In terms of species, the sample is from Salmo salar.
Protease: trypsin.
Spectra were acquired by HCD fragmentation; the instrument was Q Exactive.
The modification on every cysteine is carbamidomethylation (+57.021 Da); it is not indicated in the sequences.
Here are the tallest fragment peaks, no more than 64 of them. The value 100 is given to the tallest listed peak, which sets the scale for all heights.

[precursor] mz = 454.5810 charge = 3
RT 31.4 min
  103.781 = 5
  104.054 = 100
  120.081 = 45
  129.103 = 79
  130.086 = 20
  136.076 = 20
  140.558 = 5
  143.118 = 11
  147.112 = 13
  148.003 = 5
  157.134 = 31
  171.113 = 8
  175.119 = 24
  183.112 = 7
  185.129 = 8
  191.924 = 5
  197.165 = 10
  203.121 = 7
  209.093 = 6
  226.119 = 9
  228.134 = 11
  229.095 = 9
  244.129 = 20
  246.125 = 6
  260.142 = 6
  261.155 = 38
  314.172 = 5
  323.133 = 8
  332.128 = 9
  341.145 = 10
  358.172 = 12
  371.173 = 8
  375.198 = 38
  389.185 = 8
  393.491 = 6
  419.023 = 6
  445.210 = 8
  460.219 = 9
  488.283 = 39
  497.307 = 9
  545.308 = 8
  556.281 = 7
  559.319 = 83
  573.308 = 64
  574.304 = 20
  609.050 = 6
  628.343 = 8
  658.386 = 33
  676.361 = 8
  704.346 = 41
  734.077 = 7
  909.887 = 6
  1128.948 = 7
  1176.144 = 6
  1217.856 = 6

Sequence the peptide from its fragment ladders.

A neutral mass of 1360.721 Da follows from the precursor at m/z 454.5810 with charge 3+.

In the y series, reading runs from the C-terminus and begins at water plus a proton (19.018):
y1 147.112: +128.094 = K
y2 261.155: +114.043 = N
y3 375.198: +114.043 = N
y4 488.283: +113.085 = L/I
y5 559.319: +71.036 = A
y6 658.386: +99.067 = V
Taking the last y ion from MH+ leaves 703.34 = an unassigned stretch

In the b series, reading runs from the N-terminus and begins at a proton (1.007):
b2 260.142: +259.135 = a mass that would fit K + M
b3 389.185: +129.043 = E
b4 460.219: +71.034 = A
b5 573.308: +113.089 = L/I
b6 704.346: +131.038 = M

Putting the steps together: <gap 259.135>EALMVALNNK. This is not a full sequence. Mass does not tell L from I, so L stands for either.

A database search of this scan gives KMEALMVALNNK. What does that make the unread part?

Gap 259.135 -> KM (259.135)
The whole peptide comes to 1360.721 Da, against 1360.721 measured.

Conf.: 0.99
Peak identities: 104.054 immonium M; 129.103 y1-18; 130.086 y1-17; 143.118 internal-VA-28; 147.112 y1; 157.134 internal-AL-28; 171.113 internal-VA; 185.129 internal-AL; 228.134 internal-LN; 229.095 internal-NN; 244.129 y2-17; 260.142 b2; 261.155 y2; 314.172 internal-EAL; 332.128 internal-MEA; 358.172 y3-17; 371.173 b3-18; 375.198 y3; 389.185 b3; 445.210 internal-MEAL; 460.219 b4; 488.283 y4; 545.308 a5; 556.281 b5-17; 559.319 y5; 573.308 b5; 658.386 y6; 704.346 b6